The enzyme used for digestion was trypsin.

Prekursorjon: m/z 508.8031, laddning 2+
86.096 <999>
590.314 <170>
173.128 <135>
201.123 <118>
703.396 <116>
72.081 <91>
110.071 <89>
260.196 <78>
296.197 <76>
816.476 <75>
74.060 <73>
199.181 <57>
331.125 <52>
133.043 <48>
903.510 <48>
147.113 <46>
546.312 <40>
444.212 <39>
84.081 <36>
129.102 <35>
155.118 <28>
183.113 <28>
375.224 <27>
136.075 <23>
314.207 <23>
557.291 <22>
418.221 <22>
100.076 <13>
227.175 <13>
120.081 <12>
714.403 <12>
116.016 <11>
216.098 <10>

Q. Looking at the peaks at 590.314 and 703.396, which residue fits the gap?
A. Peak-to-peak difference 113.082; matches leucine or isoleucine (L/I), residue mass 113.084.

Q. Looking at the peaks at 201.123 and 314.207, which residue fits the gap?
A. It works out to 113.084, which fits leucine or isoleucine (L/I) (residue mass 113.084).

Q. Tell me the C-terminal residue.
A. K (lysine).

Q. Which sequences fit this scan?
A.
* LSLLSQDLK (prob. 99%)

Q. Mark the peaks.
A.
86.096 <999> immonium L/I
590.314 <170> y5
173.128 <135> a2
201.123 <118> b2
703.396 <116> y6
72.081 <91> ?
110.071 <89> ?
260.196 <78> y2
296.197 <76> b3-18
816.476 <75> y7
74.060 <73> ?
199.181 <57> internal-LL-28
331.125 <52> internal-SQD
133.043 <48> ?
903.510 <48> y8
147.113 <46> y1
546.312 <40> ?
444.212 <39> ?
84.081 <36> immonium K-17
129.102 <35> y1-18
155.118 <28> ?
183.113 <28> b2-18
375.224 <27> y3
136.075 <23> ?
314.207 <23> b3
557.291 <22> ?
418.221 <22> ?
100.076 <13> ?
227.175 <13> internal-LL
120.081 <12> ?
714.403 <12> ?
116.016 <11> ?
216.098 <10> internal-SQ